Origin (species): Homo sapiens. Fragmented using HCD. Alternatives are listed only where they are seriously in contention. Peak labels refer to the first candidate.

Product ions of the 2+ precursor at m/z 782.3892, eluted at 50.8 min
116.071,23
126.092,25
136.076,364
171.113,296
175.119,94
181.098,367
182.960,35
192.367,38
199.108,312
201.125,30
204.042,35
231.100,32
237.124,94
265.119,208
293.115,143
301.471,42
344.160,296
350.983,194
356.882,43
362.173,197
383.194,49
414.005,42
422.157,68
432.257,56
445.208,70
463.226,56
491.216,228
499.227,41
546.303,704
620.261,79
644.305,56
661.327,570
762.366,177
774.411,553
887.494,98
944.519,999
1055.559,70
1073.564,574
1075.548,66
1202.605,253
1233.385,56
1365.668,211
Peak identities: y1 at 175.12, y4 at 432.26, y5 at 546.30, y6 at 661.33, y7 at 774.41, y8 at 887.49, y9 at 944.52, y10 at 1073.56, y11 at 1202.61, y12 at 1365.67, b2 at 199.11, b3 at 362.17, b4 at 491.22, b5 at 620.26, y6-NH3 at 644.31, y10-H2O at 1055.56, b2-H2O at 181.10, b3-H2O at 344.16, a2 at 171.11, int. TY-CO at 237.12, int. TY at 265.12, int. YE at 293.12, int. YEE at 422.16, imm(Y) at 136.08
Proposed sequence: PTYEEGLIDNSGLR (0.99)
Modified residues: none | Calculated monoisotopic mass: 1562.7577 Da | Intensity explained: 87% | Organism: Homo sapiens | Observed mass: 1562.764 Da